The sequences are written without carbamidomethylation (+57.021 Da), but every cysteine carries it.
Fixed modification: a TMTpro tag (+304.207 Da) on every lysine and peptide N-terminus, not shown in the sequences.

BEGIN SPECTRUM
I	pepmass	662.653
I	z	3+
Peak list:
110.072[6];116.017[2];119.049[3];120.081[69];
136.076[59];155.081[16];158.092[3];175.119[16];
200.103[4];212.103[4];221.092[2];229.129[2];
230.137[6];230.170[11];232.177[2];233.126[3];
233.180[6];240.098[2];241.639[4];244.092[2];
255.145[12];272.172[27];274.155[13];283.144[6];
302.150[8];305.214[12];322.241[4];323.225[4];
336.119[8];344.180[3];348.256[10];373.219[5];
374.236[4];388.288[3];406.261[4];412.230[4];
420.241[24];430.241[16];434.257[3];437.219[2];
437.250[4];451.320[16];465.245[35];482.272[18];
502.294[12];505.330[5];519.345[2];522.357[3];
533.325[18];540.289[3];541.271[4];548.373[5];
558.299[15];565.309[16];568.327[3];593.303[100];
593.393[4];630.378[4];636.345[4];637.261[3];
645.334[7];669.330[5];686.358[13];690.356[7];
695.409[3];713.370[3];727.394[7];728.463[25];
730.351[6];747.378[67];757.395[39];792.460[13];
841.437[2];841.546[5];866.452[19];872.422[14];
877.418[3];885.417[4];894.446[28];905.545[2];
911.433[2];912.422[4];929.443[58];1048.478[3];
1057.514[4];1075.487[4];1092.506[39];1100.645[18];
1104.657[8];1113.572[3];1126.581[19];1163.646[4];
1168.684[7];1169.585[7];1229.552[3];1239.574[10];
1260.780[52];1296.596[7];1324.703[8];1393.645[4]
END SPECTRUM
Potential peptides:
1. CQPGFYGDAQQGTPR - 99%
Modifications: only the fixed ones | Calculated mass: 1984.9386 Da | Share of listed intensity explained: 65% | Bond coverage: 14 of 14 | From protein: Basement membrane-specific heparan sulfate proteoglycan core protein (HSPG2, A0A9F5JAX4) | Residues: 1280-1294 | Organism: Python bivittatus | Order not shown by the fragments: none
Peaks accounted for: 175.119 y1+, 272.172 y2+, 373.219 y3+, 430.241 y4+, 558.299 y5+, 686.358 y6+, 757.395 y7+, 872.422 y8+, 929.443 y9+, 1092.506 y10+, 1239.574 y11+, 1296.596 y12+, 1393.645 y13+, 465.245 b1+, 593.303 b2+, 690.356 b3+, 747.378 b4+, 894.446 b5+, 1057.514 b6+, 1229.552 b8+, 158.092 y1-NH3+, 255.145 y2-NH3+, 412.230 y4-H2O+, 540.289 y5-H2O+, 541.271 y5-NH3+, 669.330 y6-NH3+, 911.433 y9-H2O+, 912.422 y9-NH3+, 1075.487 y10-NH3+, 730.351 b4-NH3+, 877.418 b5-NH3+, 437.250 a1+, 565.309 a2+, 866.452 a5+, 155.081 int. PG, 200.103 int. AQ, 221.092 int. YG, 244.092 int. GDA, 302.150 int. PGF, 336.119 int. YGD, 637.261 int. PGFYGD, 120.081 immonium F, 136.076 immonium Y, 305.214 tag ion

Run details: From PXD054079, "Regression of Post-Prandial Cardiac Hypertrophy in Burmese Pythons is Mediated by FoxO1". This one is from Python bivittatus. The sample: material: heart ventricle tissue; mixed: pooled feeding timepoints (TMT multiplex). Digested with trypsin. Spectra from Q Exactive HF-X. Multiply charged fragments may be listed at their singly charged m/z, since the data were charge-deconvoluted.